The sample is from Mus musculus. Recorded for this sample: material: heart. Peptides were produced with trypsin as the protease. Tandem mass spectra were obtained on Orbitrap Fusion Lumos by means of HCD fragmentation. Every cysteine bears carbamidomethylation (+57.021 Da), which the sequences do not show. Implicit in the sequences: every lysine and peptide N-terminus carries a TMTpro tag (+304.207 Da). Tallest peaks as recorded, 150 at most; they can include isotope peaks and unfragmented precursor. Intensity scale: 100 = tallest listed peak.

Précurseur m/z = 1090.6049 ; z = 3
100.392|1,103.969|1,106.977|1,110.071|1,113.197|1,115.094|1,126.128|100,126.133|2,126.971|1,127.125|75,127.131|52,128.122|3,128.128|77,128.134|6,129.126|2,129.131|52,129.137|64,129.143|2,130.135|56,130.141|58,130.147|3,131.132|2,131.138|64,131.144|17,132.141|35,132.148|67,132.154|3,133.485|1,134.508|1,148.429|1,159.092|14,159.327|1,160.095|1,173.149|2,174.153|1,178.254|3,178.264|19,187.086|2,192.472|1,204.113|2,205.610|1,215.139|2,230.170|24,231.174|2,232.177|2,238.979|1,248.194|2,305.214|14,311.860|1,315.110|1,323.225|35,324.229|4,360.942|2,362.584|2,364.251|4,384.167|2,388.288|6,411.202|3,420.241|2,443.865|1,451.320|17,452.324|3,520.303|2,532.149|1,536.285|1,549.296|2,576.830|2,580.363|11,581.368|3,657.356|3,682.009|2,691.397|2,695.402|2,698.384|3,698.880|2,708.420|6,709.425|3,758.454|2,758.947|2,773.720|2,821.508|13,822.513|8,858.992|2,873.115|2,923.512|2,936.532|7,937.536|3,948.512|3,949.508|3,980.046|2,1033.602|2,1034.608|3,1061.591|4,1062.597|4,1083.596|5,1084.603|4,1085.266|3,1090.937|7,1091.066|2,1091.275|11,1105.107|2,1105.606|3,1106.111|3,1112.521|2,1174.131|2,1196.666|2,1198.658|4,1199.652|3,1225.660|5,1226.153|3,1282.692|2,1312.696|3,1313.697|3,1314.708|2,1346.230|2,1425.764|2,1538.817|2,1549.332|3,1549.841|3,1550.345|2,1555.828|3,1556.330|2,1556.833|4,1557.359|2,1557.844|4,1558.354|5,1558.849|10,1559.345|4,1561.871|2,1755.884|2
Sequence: ELWQSIHNLEAEKFDLQEK (0.99)
Modifications: only the fixed ones; Calculated monoisotopic mass: 3268.7914 Da; Matched intensity: 78%; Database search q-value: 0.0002; Species: Mus musculus; Measured neutral mass: 3268.793 Da
Annotation: imm. H at 110.071; reporter at 126.128; reporter at 126.133; reporter at 127.125; reporter at 127.131; reporter at 128.122; reporter at 128.128; reporter at 128.134; reporter at 129.126; reporter at 129.131; reporter at 129.137; reporter at 129.143; reporter at 130.135; reporter at 130.141; reporter at 130.147; reporter at 131.132; reporter at 131.138; reporter at 131.144; reporter at 132.141; reporter at 132.148; reporter at 132.154; imm. W at 159.092; imm. W+i at 160.095; intact tag at 305.214; y(1) at 451.320; y(1)+i at 452.324; y(2) at 580.363; y(2)+i at 581.368; y(3)-NH3 at 691.397; int. KFD at 695.402; y(3) at 708.420; int. EKF at 709.425; y(7)(2+) at 758.454; y(4) at 821.508; y(4)+i at 822.513; y(5) at 936.532; y(5)+i at 937.536; b(5) at 948.512; b(5)+i at 949.508; a(6) at 1033.602; a(6)+i at 1034.608; b(6) at 1061.591; b(6)+i at 1062.597; y(6) at 1083.596; y(6)+i at 1084.603; y(13)(2+) at 1105.107; y(13)(2+)+i at 1105.606; y(13)(2+)+2i at 1106.111; b(7) at 1198.658; b(7)+i at 1199.652; b(8) at 1312.696; b(8)+i at 1313.697; b(8)+2i at 1314.708